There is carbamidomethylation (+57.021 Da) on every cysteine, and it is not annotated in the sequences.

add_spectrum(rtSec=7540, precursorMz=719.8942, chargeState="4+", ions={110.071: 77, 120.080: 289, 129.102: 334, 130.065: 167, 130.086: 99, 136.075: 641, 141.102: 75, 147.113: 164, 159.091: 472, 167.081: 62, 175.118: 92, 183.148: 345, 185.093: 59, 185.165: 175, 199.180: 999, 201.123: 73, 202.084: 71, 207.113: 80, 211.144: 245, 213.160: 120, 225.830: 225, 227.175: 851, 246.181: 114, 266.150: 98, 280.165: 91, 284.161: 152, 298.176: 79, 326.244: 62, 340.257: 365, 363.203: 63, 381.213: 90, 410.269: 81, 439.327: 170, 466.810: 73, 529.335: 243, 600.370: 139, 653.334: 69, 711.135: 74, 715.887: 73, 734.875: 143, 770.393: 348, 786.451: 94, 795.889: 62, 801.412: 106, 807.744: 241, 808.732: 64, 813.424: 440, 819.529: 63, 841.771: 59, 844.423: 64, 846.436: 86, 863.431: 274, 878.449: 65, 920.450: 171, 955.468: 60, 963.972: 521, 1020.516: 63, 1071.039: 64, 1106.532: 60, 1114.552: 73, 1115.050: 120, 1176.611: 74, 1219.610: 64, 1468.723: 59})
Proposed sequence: LIIVPLSTLSNWAYEFDKWAPSVVK
Certainty: very strong
Mods: none | Molecular formula: C139H210N30O36 | Monoisotopic mass: 2875.5524 Da | Matched intensity: 82% | Bonds covered: 17 of 24 | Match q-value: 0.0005 | From protein: SWI/SNF-related matrix-associated actin-dependent regulator of chromatin subfamily A member 4 (SMARCA4, P51532) | Position in protein: 807-831 | Species: Homo sapiens | Neutral mass: 2875.548 Da | Cleavage: one end was not made by the enzyme | Order not shown by the fragments: P5-L6, E15-K18, P21-V23
Assignments:
m/z 120.080: imm. F
m/z 129.102: y1-H2O+
m/z 130.086: y1-NH3+
m/z 136.075: imm. Y
m/z 147.113: y1+
m/z 159.091: imm. W
m/z 167.081: internal PS-H2O
m/z 183.148: internal PL-CO
m/z 185.093: internal PS
m/z 185.165: internal IV-CO
m/z 199.180: a2+
m/z 201.123: internal LS
m/z 202.084: internal SN
m/z 211.144: internal PL
m/z 213.160: internal IV
m/z 227.175: b2+
m/z 246.181: y2+
m/z 266.150: internal PSV-H2O
m/z 280.165: internal PLS-H2O
m/z 284.161: internal PSV
m/z 298.176: internal PLS
m/z 326.244: internal IIV
m/z 340.257: b3+
m/z 439.327: b4+
m/z 529.335: y5+
m/z 600.370: y6+
m/z 653.334: y11++
m/z 734.875: y12++
m/z 770.393: y13++
m/z 786.451: y7+
m/z 813.424: y21+++
m/z 819.529: b8-H2O+
m/z 846.436: y22+++
m/z 863.431: y14++
m/z 920.450: y15++
m/z 955.468: y16-NH3++
m/z 963.972: y16++
m/z 1020.516: y17++
m/z 1071.039: y18++
m/z 1114.552: y19++
m/z 1115.050: y19++ 13C
m/z 1219.610: y21++
m/z 1468.723: y12+

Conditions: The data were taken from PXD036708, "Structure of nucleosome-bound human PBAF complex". The biological material was derived from Homo sapiens. Conditions of this sample: strain: Expi293F; material: purified recombinant PBAF complex bound to acetylated nucleosome; treatment: DSS cross-linking with ADP-BeF3. For digestion, trypsin was used. Fragment spectra were generated by HCD and measured on Q Exactive.